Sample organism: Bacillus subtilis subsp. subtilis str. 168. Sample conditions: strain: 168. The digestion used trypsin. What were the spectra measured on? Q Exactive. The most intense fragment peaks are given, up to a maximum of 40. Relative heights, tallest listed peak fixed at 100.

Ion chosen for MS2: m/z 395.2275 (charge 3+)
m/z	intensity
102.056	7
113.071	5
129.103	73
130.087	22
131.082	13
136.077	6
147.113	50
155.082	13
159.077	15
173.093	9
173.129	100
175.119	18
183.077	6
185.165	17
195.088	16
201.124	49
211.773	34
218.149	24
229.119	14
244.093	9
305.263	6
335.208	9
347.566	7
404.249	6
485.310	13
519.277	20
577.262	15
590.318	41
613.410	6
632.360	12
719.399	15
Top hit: VEADGVKGPIAK, 0.90
Modified residues: none | Calculated mass: 1182.6608 Da | Precursor error: -0.1 ppm | Matched intensity: 44% | Cleavages seen: 5 of 11 | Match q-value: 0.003 | Organism: Bacillus subtilis | Precursor neutral mass: 1182.661 Da
Ion assignments: imm. E = 102.056, y1-H2O = 129.103, y1-NH3 = 130.087, y1 = 147.113, a2 = 201.124, y2 = 218.149, b2 = 229.119, int ADG = 244.093, y5 = 485.310, b11++ = 519.277, y6 = 613.410